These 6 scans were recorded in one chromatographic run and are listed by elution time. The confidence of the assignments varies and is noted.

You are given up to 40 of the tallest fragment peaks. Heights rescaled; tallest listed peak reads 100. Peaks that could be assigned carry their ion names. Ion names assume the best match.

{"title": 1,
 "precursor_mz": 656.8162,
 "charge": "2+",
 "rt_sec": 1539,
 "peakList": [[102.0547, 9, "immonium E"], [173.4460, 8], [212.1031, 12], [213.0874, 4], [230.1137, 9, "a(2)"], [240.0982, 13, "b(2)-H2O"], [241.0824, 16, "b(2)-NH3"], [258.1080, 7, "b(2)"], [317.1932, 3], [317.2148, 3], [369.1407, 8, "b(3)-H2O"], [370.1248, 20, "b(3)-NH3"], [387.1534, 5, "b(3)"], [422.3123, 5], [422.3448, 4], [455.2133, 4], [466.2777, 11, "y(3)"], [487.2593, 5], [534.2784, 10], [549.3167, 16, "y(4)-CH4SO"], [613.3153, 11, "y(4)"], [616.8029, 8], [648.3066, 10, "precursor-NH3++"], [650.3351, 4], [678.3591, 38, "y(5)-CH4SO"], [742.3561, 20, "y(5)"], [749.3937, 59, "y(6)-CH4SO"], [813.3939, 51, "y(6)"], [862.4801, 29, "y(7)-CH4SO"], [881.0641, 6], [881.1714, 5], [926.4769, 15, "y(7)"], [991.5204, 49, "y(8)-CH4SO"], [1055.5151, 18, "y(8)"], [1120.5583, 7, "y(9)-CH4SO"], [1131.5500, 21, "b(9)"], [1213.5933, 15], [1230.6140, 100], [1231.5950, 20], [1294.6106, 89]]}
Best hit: QEELAEM[Oxidation]KRY (confidence 99%)

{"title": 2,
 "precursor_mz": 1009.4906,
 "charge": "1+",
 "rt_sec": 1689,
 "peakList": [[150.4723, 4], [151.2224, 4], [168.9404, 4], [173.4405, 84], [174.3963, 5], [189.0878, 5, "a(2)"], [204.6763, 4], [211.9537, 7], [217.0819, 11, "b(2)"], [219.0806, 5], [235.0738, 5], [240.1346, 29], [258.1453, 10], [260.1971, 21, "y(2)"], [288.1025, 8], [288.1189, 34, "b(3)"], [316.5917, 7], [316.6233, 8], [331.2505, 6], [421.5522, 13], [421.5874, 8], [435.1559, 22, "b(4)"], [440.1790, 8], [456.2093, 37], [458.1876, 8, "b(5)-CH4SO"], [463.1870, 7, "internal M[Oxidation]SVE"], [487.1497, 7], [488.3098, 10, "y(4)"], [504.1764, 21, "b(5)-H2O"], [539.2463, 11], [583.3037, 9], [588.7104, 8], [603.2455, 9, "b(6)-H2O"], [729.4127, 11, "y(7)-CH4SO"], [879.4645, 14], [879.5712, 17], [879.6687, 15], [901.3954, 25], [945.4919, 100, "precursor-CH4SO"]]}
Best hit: SEAM[Oxidation]SVEKI (confidence 99%)

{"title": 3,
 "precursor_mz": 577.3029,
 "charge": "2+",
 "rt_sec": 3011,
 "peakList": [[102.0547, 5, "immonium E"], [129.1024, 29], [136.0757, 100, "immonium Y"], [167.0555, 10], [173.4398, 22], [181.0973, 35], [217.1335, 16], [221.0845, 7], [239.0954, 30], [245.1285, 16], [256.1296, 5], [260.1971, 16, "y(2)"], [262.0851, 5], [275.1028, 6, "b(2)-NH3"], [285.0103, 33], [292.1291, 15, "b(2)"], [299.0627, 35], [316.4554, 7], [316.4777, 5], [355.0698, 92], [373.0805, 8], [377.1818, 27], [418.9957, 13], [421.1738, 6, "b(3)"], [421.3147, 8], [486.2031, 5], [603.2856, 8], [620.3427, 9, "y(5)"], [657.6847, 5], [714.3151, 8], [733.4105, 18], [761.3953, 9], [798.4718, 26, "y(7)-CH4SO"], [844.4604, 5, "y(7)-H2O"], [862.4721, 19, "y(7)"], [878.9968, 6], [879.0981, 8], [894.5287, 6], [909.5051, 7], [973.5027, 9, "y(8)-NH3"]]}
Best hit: YQELM[Oxidation]NVKL (confidence 99%)

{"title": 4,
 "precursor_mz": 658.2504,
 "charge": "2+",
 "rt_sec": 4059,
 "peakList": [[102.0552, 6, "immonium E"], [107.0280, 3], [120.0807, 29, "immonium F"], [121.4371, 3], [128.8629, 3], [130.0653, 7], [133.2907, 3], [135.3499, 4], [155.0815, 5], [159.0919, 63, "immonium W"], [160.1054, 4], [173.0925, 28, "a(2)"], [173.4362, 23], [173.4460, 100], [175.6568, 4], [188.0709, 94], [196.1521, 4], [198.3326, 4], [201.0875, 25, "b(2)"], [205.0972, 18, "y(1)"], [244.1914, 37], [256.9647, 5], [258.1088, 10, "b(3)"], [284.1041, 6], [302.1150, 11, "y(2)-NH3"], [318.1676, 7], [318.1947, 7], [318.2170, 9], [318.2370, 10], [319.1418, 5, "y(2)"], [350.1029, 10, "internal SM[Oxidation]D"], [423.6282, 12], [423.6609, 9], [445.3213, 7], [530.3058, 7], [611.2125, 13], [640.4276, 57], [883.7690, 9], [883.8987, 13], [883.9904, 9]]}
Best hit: AEGESM[Oxidation]DNFNW (confidence 90%)

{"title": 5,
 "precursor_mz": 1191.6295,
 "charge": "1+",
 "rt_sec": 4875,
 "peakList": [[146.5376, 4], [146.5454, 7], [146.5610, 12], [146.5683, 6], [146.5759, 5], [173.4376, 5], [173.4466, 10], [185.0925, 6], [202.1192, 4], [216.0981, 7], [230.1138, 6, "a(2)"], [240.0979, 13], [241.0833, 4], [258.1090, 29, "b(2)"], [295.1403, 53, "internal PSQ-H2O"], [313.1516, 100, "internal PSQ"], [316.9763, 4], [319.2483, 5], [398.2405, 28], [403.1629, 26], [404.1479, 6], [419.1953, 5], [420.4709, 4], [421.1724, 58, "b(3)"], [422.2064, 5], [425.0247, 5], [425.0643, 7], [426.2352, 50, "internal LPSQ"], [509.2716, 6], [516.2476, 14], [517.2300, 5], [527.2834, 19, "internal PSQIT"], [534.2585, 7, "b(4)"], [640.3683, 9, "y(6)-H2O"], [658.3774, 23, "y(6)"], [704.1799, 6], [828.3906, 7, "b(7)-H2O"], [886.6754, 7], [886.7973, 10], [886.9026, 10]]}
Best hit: QEYLPSQITI (confidence 90%)

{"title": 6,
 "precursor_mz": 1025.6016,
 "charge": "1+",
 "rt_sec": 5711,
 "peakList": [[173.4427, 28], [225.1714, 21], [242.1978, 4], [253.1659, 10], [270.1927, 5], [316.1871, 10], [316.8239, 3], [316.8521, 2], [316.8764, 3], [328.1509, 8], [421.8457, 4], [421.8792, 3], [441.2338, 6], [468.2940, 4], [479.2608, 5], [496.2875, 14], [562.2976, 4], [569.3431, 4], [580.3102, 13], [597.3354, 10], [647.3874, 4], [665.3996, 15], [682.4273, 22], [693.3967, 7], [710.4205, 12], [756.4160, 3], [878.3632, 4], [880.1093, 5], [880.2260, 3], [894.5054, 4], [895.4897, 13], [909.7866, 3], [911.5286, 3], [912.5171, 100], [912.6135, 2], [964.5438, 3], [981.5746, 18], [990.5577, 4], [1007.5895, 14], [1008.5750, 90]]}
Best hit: none found

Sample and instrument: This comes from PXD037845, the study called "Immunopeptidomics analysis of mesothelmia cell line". The sample comes from Homo sapiens. The peptides under study were measured in the absence of a protease digestion step. Recorded on Orbitrap Fusion.